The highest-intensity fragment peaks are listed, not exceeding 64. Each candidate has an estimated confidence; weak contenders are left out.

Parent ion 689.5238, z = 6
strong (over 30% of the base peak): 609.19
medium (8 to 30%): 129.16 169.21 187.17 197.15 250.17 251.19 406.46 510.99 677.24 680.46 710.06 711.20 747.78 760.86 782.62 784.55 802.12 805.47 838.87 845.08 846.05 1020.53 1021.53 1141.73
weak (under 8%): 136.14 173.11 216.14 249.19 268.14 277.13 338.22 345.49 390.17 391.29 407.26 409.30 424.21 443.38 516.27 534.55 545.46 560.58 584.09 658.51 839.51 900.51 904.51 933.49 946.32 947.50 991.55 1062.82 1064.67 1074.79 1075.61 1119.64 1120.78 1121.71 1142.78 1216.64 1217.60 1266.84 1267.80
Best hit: LHSAPGLDLSKPLTAEMEHVLYEPSTVPVSQDSSNVRK
Certainty: 90%
Other candidates: none found
Molecular formula: C180H291N49O60S | Calculated mass: 4131.0947 Da | Mass error: +1.1 ppm | Matched intensity: 49%
Labelled peaks:
516.27  y4
805.47  y7
933.49  y8
1020.53  y9
510.99  y9 2+
251.19  b2
338.22  b3
409.30  b4
904.51  b9
991.55  b10
710.06  b20 3+
1120.78  b21 2+
747.78  b21 3+
802.12  b22 3+
1266.84  b23 2+
845.08  b23 3+
129.16  y1-H2O
391.29  b4-H2O
545.46  b6-H2O
609.19  b12 2+ or y11 2+
136.14  Imm-Y
1021.53  y9 isotope

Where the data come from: Taxonomy: Mus musculus. Enzymatic digestion was performed using trypsin. Tandem mass spectra were obtained on Orbitrap Fusion by means of HCD fragmentation. Low-resolution MS/MS; allow 0.5 m/z on fragment masses.